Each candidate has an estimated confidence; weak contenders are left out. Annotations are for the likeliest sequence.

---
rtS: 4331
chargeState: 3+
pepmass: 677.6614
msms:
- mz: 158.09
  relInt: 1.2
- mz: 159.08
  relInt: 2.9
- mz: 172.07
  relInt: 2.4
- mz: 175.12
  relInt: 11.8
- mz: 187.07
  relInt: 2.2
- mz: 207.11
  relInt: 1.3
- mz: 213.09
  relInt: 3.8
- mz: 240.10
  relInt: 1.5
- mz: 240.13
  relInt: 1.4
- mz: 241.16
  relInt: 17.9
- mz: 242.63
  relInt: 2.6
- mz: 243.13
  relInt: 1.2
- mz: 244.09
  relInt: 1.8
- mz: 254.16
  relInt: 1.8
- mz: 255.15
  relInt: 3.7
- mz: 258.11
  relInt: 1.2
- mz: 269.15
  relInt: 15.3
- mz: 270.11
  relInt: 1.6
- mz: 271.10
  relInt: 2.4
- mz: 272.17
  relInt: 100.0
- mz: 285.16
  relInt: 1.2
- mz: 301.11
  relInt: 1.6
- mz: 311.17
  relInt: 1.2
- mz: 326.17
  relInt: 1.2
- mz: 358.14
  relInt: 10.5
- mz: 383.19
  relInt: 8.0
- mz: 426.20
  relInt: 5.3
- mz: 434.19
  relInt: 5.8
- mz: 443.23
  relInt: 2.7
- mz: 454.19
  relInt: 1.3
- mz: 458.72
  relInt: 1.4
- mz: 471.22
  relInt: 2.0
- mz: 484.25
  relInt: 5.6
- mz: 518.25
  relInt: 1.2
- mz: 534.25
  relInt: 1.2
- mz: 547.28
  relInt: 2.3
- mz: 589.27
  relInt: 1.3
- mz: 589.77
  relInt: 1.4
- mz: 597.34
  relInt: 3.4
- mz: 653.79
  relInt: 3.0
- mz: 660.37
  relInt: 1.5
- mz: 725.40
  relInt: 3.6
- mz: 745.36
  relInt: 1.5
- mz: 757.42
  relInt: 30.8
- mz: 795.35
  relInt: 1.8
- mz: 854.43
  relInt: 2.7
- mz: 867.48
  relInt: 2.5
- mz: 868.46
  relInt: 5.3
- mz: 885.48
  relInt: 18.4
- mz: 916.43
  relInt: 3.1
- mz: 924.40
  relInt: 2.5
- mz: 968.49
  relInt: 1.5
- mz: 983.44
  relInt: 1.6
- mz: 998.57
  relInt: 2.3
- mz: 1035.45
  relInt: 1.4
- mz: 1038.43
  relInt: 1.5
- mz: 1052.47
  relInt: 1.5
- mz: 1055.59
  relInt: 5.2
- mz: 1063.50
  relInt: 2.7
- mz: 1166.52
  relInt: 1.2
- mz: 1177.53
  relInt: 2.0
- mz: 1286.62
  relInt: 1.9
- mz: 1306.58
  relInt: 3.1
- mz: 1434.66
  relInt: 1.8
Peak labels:
  175.12 y(1)
  272.17 y(2)
  484.25 y(4)
  242.63 y(4)²⁺
  597.34 y(5)
  725.40 y(6)
  854.43 y(7)
  968.49 y(8)
  1286.62 y(11)
  269.15 b(2)
  383.19 b(3)
  745.36 b(6)
  916.43 b(8)
  458.72 b(8)²⁺
  1063.50 b(9)
  1177.53 b(10)
  589.27 b(10)²⁺
  1306.58 b(11)
  653.79 b(11)²⁺
  1434.66 b(12)
  158.09 y(1)-NH3
  254.16 y(2)-H2O
  255.15 y(2)-NH3
  241.16 a(2)
  172.07 int GN
  213.09 int PD
  244.09 int EN
  258.11 int EQ
  326.17 int LPD
  589.77 b(10)²⁺ iso1
First choice: (+26.02)-LENPQHGNFNEQLPDPR
Probability: 85%
Close rivals: other (15%)
Calculated monoisotopic mass: 2029.9606 Da | Error: +0.9 ppm | Bond coverage: 11 of 16

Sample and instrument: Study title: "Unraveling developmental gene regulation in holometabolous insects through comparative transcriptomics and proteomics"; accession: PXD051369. Origin (species): Bombyx mori. Recorded for this sample: material: whole animal; time: egg, freshly laid (white); stage: egg. Proteins were digested with trypsin. Fragment spectra were generated by HCD and measured on Orbitrap Exploris 480.